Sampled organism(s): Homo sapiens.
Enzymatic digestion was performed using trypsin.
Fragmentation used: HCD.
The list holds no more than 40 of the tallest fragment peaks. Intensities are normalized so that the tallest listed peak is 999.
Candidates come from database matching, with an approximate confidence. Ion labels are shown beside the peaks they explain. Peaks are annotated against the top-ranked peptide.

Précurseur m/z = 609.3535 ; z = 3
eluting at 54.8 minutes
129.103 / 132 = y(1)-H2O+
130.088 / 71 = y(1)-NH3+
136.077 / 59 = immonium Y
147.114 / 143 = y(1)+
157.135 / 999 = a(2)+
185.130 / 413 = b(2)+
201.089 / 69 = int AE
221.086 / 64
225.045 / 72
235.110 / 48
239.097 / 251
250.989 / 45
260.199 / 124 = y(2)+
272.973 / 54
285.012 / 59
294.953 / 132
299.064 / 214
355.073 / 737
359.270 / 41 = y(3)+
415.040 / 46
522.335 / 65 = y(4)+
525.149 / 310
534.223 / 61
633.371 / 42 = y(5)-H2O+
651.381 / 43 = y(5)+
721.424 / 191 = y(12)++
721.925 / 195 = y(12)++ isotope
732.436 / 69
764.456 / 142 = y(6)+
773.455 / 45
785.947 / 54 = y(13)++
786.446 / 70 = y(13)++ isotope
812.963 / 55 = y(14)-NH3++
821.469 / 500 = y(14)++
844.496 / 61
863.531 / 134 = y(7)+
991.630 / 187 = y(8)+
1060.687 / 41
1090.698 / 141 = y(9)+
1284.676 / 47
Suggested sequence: ALAETSYVKVLEYVIK
Confidence in the match: secure, 99%
PTMs: none | Calculated monoisotopic mass: 1825.0237 Da | Error: +8.2 ppm | Explained intensity: 62% | Organism: Homo sapiens